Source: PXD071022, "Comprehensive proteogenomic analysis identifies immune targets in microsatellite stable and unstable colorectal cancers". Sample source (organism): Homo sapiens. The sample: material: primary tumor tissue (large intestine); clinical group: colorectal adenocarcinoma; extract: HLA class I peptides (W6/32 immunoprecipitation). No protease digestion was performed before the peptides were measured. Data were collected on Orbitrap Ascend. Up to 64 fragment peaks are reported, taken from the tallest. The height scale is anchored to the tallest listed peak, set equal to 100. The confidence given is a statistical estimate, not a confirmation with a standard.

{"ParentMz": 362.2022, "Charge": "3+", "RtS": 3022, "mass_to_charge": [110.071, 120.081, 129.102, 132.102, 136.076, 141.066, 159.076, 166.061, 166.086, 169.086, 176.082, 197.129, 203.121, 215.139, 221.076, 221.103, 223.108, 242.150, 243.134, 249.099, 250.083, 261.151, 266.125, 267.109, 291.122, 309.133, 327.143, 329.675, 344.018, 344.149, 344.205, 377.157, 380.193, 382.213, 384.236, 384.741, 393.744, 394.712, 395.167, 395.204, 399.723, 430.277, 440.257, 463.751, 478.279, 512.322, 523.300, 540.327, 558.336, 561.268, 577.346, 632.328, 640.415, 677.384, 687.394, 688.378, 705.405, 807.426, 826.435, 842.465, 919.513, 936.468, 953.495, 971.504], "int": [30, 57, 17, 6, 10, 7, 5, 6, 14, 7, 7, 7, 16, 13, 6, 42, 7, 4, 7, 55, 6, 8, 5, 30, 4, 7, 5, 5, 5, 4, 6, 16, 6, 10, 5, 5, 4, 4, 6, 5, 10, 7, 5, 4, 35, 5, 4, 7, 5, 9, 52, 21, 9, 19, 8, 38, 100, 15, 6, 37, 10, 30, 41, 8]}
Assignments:
* 166.086 = y1
* 223.108 = y2
* 478.279 = y4
* 577.346 = y5
* 705.405 = y6
* 842.465 = y7
* 971.504 = y8
* 243.134 = b2
* 380.193 = b3
* 382.213 = b6 2+
* 919.513 = b8
* 688.378 = y6-NH3
* 953.495 = y8-H2O
* 215.139 = a2
* 249.099 = internal EH-H2O
* 266.125 = internal HQ
* 267.109 = internal EH
* 377.157 = internal EHQ-H2O
* 384.236 = internal QVR
* 395.167 = internal EHQ
* 110.071 = imm H
* 120.081 = imm F
Shortlist:
  LEHQVRVGF [99%]
Formula: C49H77N15O13
Theoretical neutral mass: 1083.5825 Da
Intensity explained: 61%
Cleavages seen: 8 of 8
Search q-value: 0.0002
Source protein: Phospholipase ABHD3 (ABHD3, Q8WU67)
Species: Homo sapiens
Residues the ladder does not order: none